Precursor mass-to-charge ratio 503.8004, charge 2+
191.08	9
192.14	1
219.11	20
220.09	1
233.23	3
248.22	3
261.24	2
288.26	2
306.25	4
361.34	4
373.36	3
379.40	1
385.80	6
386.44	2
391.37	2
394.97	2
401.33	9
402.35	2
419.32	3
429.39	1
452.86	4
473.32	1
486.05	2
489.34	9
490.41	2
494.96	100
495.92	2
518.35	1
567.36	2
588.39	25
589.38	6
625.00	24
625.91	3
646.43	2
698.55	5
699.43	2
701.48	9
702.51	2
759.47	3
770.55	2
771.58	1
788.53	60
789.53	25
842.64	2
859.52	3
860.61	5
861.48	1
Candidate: FASIVQLTK [99%]
PTMs: none
Chemical formula: C47H79N11O13
Monoisotopic mass: 1005.5859 Da
Matched intensity: 80%
Cleavages seen: 8 of 8
Residues whose order the peaks leave open: none
Ion assignments: 191.08 -> a2; 219.11 -> b2; 248.22 -> y2; 306.25 -> b3; 361.34 -> y3; 391.37 -> a4; 394.97 -> y7^2+; 401.33 -> b4-H2O; 402.35 -> b4-H2O M+1; 419.32 -> b4; 489.34 -> y4; 494.96 -> prec-H2O^2+; 518.35 -> b5; 588.39 -> y5; 589.38 -> y5 M+1; 646.43 -> b6; 701.48 -> y6; 702.51 -> y6 M+1; 759.47 -> b7; 770.55 -> y7-H2O; 788.53 -> y7; 789.53 -> y7 M+1; 859.52 -> y8; 860.61 -> b8; 861.48 -> b8 M+1

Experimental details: Organisms in this study: Bathymodiolus thermophilus and Bathymodiolus azoricus. Conditions of this sample: material: gill tissue. enzyme=trypsin. MS2 resolution: low (0.5 m/z tolerance).